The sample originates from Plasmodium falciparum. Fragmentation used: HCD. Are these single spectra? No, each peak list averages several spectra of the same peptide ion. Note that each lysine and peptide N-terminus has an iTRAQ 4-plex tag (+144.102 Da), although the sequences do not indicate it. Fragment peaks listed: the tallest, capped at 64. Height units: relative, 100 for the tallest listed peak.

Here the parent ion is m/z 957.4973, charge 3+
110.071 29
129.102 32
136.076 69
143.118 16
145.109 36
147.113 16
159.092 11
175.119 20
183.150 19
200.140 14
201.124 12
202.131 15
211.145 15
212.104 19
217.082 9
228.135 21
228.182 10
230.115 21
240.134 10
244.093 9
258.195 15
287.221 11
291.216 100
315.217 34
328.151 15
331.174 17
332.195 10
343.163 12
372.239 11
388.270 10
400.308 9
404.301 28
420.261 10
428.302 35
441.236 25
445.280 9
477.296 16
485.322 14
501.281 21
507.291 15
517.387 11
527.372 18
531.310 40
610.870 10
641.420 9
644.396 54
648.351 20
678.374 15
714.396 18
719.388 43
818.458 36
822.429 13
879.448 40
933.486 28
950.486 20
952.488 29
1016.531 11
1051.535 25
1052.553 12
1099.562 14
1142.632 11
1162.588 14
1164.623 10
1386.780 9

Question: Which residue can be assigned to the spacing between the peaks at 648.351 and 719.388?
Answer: A difference of 71.037 is observed; it matches alanine (A), residue mass 71.037.

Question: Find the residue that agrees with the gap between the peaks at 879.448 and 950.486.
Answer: Here the gap is 71.038, a match for alanine (A) with its residue mass of 71.037.

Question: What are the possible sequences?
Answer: QDLFAVDTQVGTVTSLTAGGSGGSWK
Certainty: near certain

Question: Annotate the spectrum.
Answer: 291.216 = y1, 477.296 = y2, 678.374 = y5, 822.429 = y7, 879.448 = y8, 950.486 = y9, 1051.535 = y10, 1164.623 = y11, 501.281 = b3, 648.351 = b4, 719.388 = b5, 818.458 = b6, 933.486 = b7, 1162.588 = b9, 331.174 = y5-NH3^2, 1016.531 = b8-H2O, 212.104 = int(TAG-H2O), 230.115 = int(TAG), 332.195 = int(LFA), 159.092 = W immonium, 145.109 = whole tag, 1052.553 = y10 isotope

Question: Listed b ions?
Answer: b3, b4, b5, b6, b7 and b9.

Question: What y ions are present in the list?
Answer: y1, y2, y5, y7, y8, y9, y10 and y11.